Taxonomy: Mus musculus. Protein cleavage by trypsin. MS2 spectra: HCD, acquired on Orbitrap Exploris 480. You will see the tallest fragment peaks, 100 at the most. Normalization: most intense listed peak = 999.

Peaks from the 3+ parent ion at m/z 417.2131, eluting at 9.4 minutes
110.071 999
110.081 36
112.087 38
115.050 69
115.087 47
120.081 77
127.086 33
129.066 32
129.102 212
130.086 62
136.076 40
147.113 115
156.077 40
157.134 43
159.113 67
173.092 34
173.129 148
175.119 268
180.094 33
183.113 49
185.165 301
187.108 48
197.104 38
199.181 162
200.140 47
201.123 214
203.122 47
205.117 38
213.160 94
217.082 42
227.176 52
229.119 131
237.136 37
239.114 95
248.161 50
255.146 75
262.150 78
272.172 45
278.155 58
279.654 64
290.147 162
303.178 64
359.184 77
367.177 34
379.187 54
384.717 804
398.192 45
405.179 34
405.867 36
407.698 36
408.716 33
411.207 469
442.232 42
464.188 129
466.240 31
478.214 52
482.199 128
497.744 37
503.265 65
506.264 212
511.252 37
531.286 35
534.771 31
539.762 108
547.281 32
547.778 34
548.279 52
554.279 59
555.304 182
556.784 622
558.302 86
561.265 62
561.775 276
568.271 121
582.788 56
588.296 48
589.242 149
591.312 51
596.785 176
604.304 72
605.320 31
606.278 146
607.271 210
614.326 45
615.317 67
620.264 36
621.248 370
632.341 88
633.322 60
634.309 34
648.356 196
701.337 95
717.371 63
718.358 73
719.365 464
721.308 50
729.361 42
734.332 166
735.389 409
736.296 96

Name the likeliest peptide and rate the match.
HTQN(+0.98)GRPWPR (prob. 0.99)

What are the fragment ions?
imm(H) (110.071), imm(R-NH3) (112.087), y1 (175.119), b2 (239.114), y2-NH3 (255.146), y2 (272.172), y4^2+ (278.155), b3 (367.177), y6^2+ (384.717), p-H2O^3+ (411.207), y7^2+ (442.232), b4-H2O (464.188), b4 (482.199), y8-NH3^2+ (497.744), y8^2+ (506.264), y9-H2O^2+ (547.778), y4 (555.304), y9^2+ (556.784)

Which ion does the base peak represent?
It is imm(H) at m/z 110.071: the immonium ion of histidine.